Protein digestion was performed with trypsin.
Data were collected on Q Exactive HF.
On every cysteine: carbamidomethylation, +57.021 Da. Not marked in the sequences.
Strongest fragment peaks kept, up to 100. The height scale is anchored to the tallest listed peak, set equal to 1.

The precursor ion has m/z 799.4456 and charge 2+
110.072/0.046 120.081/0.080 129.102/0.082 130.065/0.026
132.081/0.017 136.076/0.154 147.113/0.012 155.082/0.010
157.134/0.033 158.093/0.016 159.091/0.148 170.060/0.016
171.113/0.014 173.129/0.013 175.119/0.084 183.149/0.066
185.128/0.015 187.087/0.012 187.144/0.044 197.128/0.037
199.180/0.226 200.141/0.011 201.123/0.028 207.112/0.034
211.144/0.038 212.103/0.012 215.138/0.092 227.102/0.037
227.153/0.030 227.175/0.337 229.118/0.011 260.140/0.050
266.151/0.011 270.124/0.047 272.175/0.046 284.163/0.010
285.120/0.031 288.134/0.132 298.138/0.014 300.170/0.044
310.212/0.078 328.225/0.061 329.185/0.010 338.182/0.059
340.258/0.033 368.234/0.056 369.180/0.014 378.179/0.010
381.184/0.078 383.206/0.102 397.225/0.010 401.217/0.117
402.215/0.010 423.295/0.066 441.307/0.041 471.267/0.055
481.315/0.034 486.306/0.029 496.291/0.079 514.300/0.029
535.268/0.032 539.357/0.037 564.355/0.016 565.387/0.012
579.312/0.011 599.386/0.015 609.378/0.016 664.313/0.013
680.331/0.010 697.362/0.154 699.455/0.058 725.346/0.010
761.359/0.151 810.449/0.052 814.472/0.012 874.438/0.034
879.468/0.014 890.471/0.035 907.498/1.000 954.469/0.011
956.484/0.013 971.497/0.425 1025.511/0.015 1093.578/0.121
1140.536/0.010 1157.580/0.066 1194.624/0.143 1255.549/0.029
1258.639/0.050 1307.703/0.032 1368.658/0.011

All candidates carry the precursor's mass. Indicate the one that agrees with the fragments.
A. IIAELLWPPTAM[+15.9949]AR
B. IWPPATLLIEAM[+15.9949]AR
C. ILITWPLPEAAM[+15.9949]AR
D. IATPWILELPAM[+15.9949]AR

C
Matched b and y ion counts: 2 for A, 3 for B, 12 for C and 3 for D.

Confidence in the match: high
Annotation: y1 175.12 | y5 535.27 | y6 664.31 | y7 761.36 | y7++ 381.18 | y8 874.44 | y9 971.50 | y10 1157.58 | y11 1258.64 | b2 227.18 | b3 340.26 | b4 441.31 | y1-NH3 158.09 | y5-CH4SO 471.27 | y7-CH4SO 697.36 | y8-CH4SO 810.45 | y9-CH4SO 907.50 | y9-NH3 954.47 | y10-CH4SO 1093.58 | y10-NH3 1140.54 | y11-CH4SO 1194.62 | y12-CH4SO 1307.70 | b4-H2O 423.30 | b5-H2O 609.38 | a2 199.18 | PEA internal 298.14 | LIT-H2O internal 310.21 | LIT internal 328.23 | PEAA internal 369.18 | ITW-H2O internal 383.21 | WPL internal 397.23 | ITW internal 401.22 | LITW internal 514.30 | PLPEAA internal 579.31 | imm W 159.09